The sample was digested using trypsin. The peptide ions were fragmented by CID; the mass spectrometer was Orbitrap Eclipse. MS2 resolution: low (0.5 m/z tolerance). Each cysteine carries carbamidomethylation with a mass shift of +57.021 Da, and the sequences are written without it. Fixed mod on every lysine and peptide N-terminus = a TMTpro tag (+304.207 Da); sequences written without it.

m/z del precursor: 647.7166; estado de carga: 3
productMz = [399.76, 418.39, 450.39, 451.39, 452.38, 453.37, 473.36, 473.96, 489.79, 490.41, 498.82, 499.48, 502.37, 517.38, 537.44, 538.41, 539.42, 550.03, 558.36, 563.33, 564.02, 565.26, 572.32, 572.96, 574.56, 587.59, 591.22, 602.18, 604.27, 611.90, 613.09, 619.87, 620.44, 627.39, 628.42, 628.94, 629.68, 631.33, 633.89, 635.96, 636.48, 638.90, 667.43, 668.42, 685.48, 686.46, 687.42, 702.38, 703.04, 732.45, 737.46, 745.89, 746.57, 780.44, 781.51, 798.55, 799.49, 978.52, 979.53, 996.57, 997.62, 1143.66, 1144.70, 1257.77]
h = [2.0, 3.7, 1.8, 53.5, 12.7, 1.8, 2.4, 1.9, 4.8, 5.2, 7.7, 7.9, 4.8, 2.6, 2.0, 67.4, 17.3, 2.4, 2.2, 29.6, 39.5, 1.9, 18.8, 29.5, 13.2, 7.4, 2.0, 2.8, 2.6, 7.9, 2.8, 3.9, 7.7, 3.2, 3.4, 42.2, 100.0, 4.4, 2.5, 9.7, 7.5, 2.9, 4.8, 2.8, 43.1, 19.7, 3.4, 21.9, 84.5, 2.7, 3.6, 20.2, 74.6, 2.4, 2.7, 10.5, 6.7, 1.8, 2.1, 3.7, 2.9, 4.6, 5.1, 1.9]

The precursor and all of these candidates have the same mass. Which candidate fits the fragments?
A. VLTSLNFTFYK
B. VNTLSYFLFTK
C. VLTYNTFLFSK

Answer: C
b and y ions matched to peaks: 2 for A, 3 for B and 10 for C.

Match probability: 0.99
Fragment annotation:
m/z 451.39: y_1
m/z 538.41: y_2
m/z 685.48: y_3
m/z 798.55: y_4
m/z 473.36: y_5^2
m/z 517.38: b_2
m/z 996.57: b_6
m/z 498.82: b_6^2
m/z 1143.66: b_7
m/z 628.94: b_8^2
m/z 702.38: b_9^2
m/z 745.89: b_10^2
m/z 667.43: y_3-H2O
m/z 563.33: b_7-H2O^2
m/z 452.38: y_1+i
m/z 539.42: y_2+i
m/z 686.46: y_3+i
m/z 799.49: y_4+i
m/z 997.62: b_6+i